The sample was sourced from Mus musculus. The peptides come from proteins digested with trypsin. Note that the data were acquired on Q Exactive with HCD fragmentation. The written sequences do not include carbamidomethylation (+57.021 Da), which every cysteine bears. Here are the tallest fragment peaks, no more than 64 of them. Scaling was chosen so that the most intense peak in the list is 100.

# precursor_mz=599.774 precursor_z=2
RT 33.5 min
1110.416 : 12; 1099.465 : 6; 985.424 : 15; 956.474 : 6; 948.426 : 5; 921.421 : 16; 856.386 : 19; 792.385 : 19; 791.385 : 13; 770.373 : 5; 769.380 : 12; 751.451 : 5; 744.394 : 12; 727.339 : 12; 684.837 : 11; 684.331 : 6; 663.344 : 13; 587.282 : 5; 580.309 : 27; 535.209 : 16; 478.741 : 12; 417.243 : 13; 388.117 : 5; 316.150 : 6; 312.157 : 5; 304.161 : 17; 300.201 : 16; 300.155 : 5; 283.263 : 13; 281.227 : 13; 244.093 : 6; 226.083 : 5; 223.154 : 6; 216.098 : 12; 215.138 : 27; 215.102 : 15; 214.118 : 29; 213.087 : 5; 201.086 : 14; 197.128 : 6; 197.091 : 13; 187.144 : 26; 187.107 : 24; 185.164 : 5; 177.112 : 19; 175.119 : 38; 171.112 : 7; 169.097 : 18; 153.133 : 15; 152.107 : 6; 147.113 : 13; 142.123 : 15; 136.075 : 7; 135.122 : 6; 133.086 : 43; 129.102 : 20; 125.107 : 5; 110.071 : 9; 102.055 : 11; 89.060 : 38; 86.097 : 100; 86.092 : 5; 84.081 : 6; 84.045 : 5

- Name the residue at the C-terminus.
  That is arginine (R).

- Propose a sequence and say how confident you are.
  VNEEM(ox)YIER (very high, 99%)

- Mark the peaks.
  86.097 immonium L/I, 175.119 y1, 214.118 b2, 580.309 y4, 856.386 y6, 792.385 y6-CH4SO, 304.161 y2, 985.424 y7, 663.344 y5-CH4SO, 417.243 y3, 197.091 b2-NH3, 727.339 y5, 102.055 immonium E, 136.075 immonium Y, 1099.465 y8, 84.045 immonium E-H2O

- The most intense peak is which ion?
  m/z 86.097 corresponds to immonium L/I, i.e. the immonium ion of leucine or isoleucine.

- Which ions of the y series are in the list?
  y1, y2, y3, y4, y5, y6, y7 and y8.

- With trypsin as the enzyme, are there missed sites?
  It has none.